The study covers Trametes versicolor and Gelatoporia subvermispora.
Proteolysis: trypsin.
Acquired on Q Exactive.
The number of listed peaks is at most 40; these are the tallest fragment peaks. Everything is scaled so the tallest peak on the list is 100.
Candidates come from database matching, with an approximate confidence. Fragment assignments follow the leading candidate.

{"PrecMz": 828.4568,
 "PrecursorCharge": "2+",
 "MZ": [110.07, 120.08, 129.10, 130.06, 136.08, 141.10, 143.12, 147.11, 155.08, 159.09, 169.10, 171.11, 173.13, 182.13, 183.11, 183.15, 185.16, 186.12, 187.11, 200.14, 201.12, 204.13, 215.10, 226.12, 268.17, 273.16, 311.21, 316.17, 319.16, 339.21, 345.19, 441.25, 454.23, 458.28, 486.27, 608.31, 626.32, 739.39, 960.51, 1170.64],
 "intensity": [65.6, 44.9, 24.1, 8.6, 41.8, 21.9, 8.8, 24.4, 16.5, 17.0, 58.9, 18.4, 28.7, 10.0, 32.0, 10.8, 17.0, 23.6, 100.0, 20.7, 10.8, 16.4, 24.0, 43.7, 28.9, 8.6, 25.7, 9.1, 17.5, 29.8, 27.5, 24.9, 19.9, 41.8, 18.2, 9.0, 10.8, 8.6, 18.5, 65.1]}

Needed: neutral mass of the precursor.
1654.899 Da, where the mass equals 2 times (m/z − 1.00728).

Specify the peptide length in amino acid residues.
17 residues.

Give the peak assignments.
120.08 is immonium F | 129.10 is y1-H2O | 143.12 is a2 | 147.11 is y1 | 171.11 is b2 | 186.12 is y2-H2O | 187.11 is y2-NH3 | 204.13 is y2 | 226.12 is int GPA | 268.17 is b3 | 311.21 is a4 | 316.17 is int PAF | 319.16 is y3 | 339.21 is b4 | 454.23 is int PLGAD | 458.28 is a5 | 486.27 is b5 | 960.51 is y10 | 1170.64 is y12

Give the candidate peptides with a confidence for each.
LGPAFPLGADATLIN[Deamidated]GK
Conf.: 99%

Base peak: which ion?
At m/z 187.11 the ion is y2-NH3, which denotes the last 2 residues (GK), charge 1+ after loss of ammonia.

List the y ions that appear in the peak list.
y1, y2, y3, y10 and y12.

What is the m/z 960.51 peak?
m/z 960.51 = y10; the last 10 residues (GADATLINGK), charge 1+.

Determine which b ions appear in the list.
b2, b3, b4 and b5.